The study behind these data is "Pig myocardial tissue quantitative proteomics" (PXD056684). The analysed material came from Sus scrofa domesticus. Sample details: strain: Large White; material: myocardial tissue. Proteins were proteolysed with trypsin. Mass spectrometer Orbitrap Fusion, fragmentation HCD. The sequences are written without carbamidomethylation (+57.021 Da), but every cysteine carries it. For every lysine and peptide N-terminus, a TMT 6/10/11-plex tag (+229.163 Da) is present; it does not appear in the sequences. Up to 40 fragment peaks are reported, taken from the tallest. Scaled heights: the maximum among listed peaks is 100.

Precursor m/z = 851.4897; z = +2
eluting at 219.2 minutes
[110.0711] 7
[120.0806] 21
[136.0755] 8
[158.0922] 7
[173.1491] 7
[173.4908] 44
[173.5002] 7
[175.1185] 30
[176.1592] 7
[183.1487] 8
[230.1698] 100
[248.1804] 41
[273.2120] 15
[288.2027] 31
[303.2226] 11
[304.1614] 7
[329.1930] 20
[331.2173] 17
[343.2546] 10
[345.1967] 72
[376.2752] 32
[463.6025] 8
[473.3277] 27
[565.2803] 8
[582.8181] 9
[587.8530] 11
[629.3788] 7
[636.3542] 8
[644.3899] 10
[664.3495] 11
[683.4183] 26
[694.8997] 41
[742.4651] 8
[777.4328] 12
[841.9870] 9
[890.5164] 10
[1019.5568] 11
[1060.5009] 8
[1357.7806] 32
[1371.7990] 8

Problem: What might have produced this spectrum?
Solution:
1. DYGVLLEGPGLALR (prob. 0.99)

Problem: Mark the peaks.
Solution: 230.1698: cleaved tag; 345.1967: b1; 1357.7806: y13; 288.2027: y2; 175.1185: y1; 683.4183: y7; 777.4328: b5; 664.3495: b4; 1019.5568: b7; 890.5164: b6; 136.0755: immonium Y; 565.2803: b3; 636.3542: a4; 158.0922: y1-17